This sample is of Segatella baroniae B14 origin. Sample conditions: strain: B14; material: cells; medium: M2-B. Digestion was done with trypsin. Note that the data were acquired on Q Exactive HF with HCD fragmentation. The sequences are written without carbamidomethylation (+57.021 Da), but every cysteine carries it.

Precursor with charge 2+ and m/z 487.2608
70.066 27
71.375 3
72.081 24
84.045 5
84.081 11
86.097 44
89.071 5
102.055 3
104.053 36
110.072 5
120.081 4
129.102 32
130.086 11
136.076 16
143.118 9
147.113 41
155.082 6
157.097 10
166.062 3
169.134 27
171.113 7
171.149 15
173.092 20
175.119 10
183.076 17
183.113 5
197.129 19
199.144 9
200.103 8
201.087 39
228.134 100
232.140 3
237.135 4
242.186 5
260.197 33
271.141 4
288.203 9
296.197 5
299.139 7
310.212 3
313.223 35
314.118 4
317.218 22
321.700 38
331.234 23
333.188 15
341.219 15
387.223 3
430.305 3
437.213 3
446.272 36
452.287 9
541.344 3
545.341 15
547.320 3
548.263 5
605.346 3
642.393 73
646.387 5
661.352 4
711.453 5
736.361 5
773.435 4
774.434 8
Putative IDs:
- EAMPVITGR (prob. 99%)
Modifications: none
Mass error: +0.8 ppm
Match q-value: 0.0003
Species: Segatella baroniae
Measured neutral mass: 972.507 Da
Residues the ladder does not order: E1-A2
Identified fragments: immonium P 70.066 | immonium V 72.081 | immonium E-H2O 84.045 | immonium L/I 86.097 | a1 102.055 | immonium M 104.053 | int PV-CO 169.134 | a2 173.092 | y1 175.119 | b2-H2O 183.076 | int PV 197.129 | b2 201.087 | y2 232.140 | int PVI 310.212 | b3-H2O 314.118 | y6++ 321.700 | y3 333.188 | y7++ 387.223 | y4 446.272 | y5 545.341 | y6 642.393 | y7 773.435